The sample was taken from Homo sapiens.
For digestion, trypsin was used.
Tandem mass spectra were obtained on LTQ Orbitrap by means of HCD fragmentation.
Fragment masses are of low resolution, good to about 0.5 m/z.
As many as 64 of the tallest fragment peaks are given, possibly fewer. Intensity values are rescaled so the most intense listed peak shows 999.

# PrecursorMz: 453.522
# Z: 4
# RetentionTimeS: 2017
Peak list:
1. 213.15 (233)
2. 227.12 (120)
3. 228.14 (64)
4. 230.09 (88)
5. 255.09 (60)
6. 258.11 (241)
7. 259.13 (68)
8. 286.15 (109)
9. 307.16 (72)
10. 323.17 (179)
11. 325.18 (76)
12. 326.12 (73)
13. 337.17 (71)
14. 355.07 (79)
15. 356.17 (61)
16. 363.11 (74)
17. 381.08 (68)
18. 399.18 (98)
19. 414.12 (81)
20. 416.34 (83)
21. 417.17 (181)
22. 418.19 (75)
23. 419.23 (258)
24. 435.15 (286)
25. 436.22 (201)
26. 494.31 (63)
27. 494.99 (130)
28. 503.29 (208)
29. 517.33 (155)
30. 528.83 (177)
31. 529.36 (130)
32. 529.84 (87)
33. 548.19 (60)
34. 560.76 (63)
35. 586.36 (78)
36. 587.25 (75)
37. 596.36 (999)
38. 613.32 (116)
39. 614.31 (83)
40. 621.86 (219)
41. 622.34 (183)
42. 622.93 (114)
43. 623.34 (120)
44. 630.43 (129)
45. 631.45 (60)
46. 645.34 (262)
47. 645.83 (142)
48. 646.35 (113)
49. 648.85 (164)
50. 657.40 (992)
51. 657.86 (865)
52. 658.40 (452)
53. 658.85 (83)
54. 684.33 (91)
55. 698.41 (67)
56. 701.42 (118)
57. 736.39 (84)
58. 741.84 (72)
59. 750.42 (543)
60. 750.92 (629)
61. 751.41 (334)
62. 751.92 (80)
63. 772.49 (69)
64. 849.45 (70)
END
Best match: LVVWAADRQAALTKLR
Estimated probability: 0.99
Alternative assignments: none
Mods: none
Chemical formula: C82H139N25O21
Explained intensity: 27%
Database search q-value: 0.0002
Organism: Homo sapiens
Observed mass: 1810.059 Da
Order not shown by the fragments: R8-Q9, K14-R16
Annotation: y12(2+) at 657.40; y13(2+) at 750.92; b2 at 213.15; y11(2+) at 621.86; y9(2+) at 528.83; y4 at 517.33; y5 at 630.43; y6 at 701.42; y3 at 416.34; y10(2+) at 586.36; y15(2+) at 849.45; y7 at 772.49; b13(2+) at 698.41; y5 isotope at 631.45